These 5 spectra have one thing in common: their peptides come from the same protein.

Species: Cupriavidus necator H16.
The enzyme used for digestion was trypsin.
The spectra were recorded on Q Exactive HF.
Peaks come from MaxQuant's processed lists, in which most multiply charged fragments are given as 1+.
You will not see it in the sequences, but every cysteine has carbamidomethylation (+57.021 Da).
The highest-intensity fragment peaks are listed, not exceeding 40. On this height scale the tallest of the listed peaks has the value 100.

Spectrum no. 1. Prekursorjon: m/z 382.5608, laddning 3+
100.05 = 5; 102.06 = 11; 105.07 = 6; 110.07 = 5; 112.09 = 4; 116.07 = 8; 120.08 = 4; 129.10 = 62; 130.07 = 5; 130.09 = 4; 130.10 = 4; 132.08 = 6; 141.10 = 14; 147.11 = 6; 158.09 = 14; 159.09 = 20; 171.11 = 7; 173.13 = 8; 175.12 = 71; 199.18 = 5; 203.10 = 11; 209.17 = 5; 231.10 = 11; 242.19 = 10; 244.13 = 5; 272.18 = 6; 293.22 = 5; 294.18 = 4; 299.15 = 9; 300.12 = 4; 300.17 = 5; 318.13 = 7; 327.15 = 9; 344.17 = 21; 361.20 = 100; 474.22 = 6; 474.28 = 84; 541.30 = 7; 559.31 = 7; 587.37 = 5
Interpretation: LKTESLLWR
Assignment confidence: firm
Alternative assignments: nothing close
Peaks accounted for: E immonium (102.06), R-NH3 immonium (112.09), y1-NH3 (158.09), W immonium (159.09), y1 (175.12), int TE-CO (203.10), int TE (231.10), b2 (242.19), int LW-CO (272.18), int TES-H2O (300.12), int LW (300.17), int TES (318.13), y2-NH3 (344.17), y2 (361.20), y3 (474.28), b5-H2O (541.30), b5 (559.31)

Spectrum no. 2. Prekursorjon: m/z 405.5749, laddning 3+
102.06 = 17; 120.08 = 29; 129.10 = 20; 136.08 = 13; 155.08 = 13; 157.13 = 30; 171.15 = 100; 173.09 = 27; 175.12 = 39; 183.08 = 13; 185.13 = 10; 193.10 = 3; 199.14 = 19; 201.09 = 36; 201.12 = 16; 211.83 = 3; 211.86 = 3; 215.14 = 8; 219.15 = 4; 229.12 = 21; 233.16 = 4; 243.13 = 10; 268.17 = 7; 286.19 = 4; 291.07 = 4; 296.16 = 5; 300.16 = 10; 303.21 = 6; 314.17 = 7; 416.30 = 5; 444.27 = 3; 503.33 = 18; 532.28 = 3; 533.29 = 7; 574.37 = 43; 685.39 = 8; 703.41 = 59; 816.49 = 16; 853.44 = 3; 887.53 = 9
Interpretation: VVEAIEASLKR
Assignment confidence: firm
Alternative assignments: nothing close
Peaks accounted for: E immonium (102.06), int AI-CO (157.13), a2 (171.15), int EA-CO (173.09), y1 (175.12), int EA-H2O (183.08), int AI (185.13), b2 (199.14), int EA (201.09), int SL (201.12), int IE-CO (215.14), int VE (229.12), int IE (243.13), y2-NH3 (286.19), int EAI-H2O (296.16), int VEA (300.16), y2 (303.21), int EAI (314.17), y3 (416.30), y8 2+ (444.27), y4 (503.33), y5 (574.37), y6-H2O (685.39), y6 (703.41), y7 (816.49), y8 (887.53)

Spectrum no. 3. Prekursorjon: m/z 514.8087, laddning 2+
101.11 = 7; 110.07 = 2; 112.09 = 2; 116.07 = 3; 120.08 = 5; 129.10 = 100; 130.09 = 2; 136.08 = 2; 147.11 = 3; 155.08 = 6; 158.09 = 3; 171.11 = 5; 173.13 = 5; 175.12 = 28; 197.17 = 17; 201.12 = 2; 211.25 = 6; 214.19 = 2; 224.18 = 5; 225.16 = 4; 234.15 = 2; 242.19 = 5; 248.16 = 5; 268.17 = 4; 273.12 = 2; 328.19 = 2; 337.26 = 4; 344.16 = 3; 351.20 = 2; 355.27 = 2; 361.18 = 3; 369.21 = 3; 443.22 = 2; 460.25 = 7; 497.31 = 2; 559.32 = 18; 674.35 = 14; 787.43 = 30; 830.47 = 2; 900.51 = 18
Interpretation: KLLDVVADR
Assignment confidence: firm
Alternative assignments: nothing close
Peaks accounted for: a1 (101.11), R-NH3 immonium (112.09), y1-NH3 (158.09), int VA (171.11), y1 (175.12), a2 (214.19), b2-H2O (224.18), b2-NH3 (225.16), b2 (242.19), y2-NH3 (273.12), int LDV (328.19), b3-H2O (337.26), y3-NH3 (344.16), b3 (355.27), y3 (361.18), y4 (460.25), y5 (559.32), y6 (674.35), y7 (787.43), y8 (900.51)

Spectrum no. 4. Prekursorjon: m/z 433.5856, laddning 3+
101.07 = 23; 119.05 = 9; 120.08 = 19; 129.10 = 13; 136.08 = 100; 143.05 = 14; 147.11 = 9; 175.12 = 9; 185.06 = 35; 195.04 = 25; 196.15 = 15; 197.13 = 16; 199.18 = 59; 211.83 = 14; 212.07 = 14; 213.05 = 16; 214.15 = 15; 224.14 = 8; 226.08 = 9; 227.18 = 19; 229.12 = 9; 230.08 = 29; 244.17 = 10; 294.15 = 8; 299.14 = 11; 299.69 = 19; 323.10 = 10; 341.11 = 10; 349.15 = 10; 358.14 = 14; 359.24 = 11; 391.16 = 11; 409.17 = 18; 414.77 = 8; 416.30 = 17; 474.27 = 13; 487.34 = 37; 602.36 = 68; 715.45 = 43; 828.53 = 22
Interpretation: DNQILLDALRK
Assignment confidence: firm
Alternative assignments: nothing close
Peaks accounted for: Q immonium (101.07), y1-H2O (129.10), y1 (147.11), b2-H2O (212.07), b2-NH3 (213.05), b2 (230.08), y4 2+ (244.17), b3-NH3 (341.11), b3 (358.14), y7 2+ (414.77), y3 (416.30), y4 (487.34), y5 (602.36), y6 (715.45), y7 (828.53)

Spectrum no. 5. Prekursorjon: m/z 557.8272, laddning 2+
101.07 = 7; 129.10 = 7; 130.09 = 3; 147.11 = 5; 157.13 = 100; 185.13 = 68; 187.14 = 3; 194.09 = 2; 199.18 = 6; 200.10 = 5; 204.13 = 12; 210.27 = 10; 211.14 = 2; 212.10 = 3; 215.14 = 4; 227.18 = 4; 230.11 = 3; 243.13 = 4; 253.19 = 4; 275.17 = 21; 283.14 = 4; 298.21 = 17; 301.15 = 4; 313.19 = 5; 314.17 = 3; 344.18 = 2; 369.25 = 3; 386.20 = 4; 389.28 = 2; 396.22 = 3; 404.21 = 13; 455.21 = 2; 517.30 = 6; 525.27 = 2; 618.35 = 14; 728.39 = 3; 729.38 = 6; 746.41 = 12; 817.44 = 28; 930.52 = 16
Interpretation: ALLAQTLEAGK
Assignment confidence: firm
Alternative assignments: nothing close
Peaks accounted for: Q immonium (101.07), y1-H2O (129.10), y1-NH3 (130.09), y1 (147.11), a2 (157.13), b2 (185.13), int TL-CO (187.14), int LL-CO (199.18), int AQ (200.10), y2 (204.13), int QT-H2O (212.10), int TL (215.14), int LL (227.18), int QT (230.11), int LE (243.13), y3 (275.17), int AQT-H2O (283.14), b3 (298.21), int AQT (301.15), int LAQ (313.19), int LEA (314.17), int TLE (344.18), b4 (369.25), y4-H2O (386.20), y4 (404.21), y5 (517.30), y6 (618.35), y7-H2O (728.39), y7-NH3 (729.38), y7 (746.41), y8 (817.44), y9 (930.52)

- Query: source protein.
  UvrABC system protein A (uvrA2, Q0K0W6).